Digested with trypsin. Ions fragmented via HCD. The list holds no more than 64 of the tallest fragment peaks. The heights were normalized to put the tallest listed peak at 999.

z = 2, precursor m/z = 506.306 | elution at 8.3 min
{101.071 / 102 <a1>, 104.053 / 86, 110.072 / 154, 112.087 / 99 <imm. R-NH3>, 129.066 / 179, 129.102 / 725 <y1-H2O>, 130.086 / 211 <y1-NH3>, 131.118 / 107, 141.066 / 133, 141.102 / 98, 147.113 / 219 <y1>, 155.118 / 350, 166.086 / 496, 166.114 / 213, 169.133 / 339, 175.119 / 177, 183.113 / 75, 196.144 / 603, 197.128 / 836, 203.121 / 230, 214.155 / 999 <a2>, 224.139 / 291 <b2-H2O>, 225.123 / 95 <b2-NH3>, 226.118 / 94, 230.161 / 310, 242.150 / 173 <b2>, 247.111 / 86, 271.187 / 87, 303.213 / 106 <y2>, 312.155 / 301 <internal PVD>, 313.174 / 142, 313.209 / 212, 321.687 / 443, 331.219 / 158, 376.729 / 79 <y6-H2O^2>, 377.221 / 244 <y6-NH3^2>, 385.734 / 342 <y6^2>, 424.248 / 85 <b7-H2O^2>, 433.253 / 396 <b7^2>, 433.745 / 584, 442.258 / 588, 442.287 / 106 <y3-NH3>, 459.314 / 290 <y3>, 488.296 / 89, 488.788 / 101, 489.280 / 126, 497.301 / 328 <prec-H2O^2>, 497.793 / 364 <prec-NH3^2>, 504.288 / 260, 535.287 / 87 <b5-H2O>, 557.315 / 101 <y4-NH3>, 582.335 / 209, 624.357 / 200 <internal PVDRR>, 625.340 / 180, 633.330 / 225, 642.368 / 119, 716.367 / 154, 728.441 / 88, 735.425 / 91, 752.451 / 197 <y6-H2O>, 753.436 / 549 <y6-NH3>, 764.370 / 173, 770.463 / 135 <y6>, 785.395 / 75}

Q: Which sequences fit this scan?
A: {"QLPVDRRK": 0.95}